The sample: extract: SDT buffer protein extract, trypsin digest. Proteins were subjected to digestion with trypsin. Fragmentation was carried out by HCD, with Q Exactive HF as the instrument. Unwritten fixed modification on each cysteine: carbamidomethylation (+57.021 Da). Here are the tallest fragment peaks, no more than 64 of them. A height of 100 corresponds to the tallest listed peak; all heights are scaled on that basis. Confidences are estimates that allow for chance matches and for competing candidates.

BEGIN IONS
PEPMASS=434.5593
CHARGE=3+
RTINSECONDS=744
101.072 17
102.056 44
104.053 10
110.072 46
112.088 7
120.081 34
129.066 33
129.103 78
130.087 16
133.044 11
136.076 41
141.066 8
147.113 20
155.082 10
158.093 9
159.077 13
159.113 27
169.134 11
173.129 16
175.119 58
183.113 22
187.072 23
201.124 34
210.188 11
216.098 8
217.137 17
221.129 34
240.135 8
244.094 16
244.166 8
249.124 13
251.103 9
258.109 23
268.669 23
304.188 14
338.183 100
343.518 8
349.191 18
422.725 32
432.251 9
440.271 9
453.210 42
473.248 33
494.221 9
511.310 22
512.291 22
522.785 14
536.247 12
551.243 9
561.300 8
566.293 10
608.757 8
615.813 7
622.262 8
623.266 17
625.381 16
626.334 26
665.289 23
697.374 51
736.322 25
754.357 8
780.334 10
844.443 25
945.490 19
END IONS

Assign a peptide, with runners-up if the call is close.
AGEVTFADAHKR, 0.99

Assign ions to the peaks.
101.072 → a2
102.056 → imm(E)
110.072 → imm(H)
112.088 → imm(R-NH3)
120.081 → imm(F)
129.066 → b2
158.093 → y1-NH3
175.119 → y1
258.109 → b3
349.191 → y6++
422.725 → y7++
440.271 → y3
473.248 → y8++
511.310 → y4
522.785 → y9++
615.813 → y11++
626.334 → y5
697.374 → y6
844.443 → y7
945.490 → y8

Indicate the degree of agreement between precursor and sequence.
A theoretical m/z of 434.5581 puts the error at +2.8 ppm.